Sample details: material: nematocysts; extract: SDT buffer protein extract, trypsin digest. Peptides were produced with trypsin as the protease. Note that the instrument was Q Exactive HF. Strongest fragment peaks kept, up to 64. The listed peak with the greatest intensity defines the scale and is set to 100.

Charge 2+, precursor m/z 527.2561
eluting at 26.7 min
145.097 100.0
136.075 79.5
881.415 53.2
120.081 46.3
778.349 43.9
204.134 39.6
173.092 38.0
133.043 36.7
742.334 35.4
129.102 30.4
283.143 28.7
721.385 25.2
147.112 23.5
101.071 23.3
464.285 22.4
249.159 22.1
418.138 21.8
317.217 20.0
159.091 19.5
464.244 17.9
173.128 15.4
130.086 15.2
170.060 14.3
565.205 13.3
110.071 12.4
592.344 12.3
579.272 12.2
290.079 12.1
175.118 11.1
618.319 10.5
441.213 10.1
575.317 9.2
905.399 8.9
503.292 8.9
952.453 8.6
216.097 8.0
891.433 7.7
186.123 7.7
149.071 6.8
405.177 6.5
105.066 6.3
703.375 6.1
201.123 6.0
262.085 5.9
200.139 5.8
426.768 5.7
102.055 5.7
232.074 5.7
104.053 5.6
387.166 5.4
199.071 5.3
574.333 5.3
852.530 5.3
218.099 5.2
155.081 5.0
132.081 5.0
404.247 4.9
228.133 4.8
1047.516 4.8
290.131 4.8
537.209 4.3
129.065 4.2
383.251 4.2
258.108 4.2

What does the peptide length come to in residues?
A total of 9 residues.

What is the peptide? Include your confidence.
TAC[+57.0215]EQFLGK [0.99]

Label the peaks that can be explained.
147.112 y1, 204.134 y2, 317.217 y3, 464.285 y4, 592.344 y5, 721.385 y6, 881.415 y7, 441.213 y7^2, 952.453 y8, 173.092 b2, 129.102 y1-H2O, 130.086 y1-NH3, 186.123 y2-H2O, 575.317 y5-NH3, 703.375 y6-H2O, 155.081 b2-H2O, 145.097 a2, 232.074 internal AC[+57.0215], 258.108 internal EQ, 262.085 internal C[+57.0215]E-CO, 290.079 internal C[+57.0215]E, 387.166 internal EQF-H2O, 405.177 internal EQF, 418.138 internal C[+57.0215]EQ, 565.205 internal C[+57.0215]EQF, 101.071 Q immonium, 102.055 E immonium, 120.081 F immonium, 133.043 C(cam) immonium

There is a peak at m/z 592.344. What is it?
Identity of m/z 592.344: y5 - the last 5 residues (QFLGK), charge 1+.

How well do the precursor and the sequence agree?
The theoretical value, m/z 527.2553, yields a relative error of +1.5 ppm.